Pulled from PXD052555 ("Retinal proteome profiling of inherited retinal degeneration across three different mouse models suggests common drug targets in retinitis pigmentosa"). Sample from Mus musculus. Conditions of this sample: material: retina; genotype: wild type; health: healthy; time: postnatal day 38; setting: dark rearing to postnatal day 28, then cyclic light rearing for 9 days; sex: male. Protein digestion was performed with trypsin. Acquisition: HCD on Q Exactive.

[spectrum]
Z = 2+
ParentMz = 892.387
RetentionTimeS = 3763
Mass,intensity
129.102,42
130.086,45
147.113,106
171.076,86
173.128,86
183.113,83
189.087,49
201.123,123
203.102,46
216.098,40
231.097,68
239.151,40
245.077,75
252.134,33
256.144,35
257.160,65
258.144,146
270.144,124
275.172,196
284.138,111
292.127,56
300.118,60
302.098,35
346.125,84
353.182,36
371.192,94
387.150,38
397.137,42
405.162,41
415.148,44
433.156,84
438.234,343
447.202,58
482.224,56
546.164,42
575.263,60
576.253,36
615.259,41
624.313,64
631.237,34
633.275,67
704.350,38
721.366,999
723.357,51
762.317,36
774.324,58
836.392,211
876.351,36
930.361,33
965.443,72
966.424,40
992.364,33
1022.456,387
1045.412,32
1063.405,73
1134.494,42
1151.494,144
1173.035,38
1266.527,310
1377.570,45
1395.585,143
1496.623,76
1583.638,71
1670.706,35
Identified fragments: y5 721.366, y8 1022.456, y3 438.234, y10 1266.527, y6 836.392, y2 275.172, y2-NH3 258.144, y9 1151.494, y11 1395.585, b3-H2O 270.144, b2 201.123, int(PW) 284.138, y1 147.113, b4-H2O 371.192, int(ST-H2O) 171.076, a2 173.128, int(STED) 433.156, int(TED) 346.125, b2-H2O 183.113, y12 1496.623, int(ED) 245.077, b10 1063.405, y7 965.443, y13 1583.638, int(TE) 231.097, b6 633.275, y2-H2O 257.160, y4 624.313, int(PWYQ) 575.263, int(PWY) 447.202, int(YQ) 292.127, int(ST) 189.087, int(TE-CO) 203.102, y1-NH3 130.086, y11-H2O 1377.570, y1-H2O 129.102, b6-H2O 615.259, int(SSTE) 405.162, y5-NH3 704.350, y9²⁺ 576.253, b7 762.317, int(PW-CO) 256.144, int(DEG) 302.098, y14 1670.706, b9-H2O 930.361
Shortlist:
1) LSSTEDEGEDPWYQK: secure, 99%
Modifications: none; Chemical formula: C77H110N18O31; Monoisotopic mass: 1782.7584 Da; Bond coverage: 14 of 14; Protein's organism: Mus musculus; Termini: one end was not made by the enzyme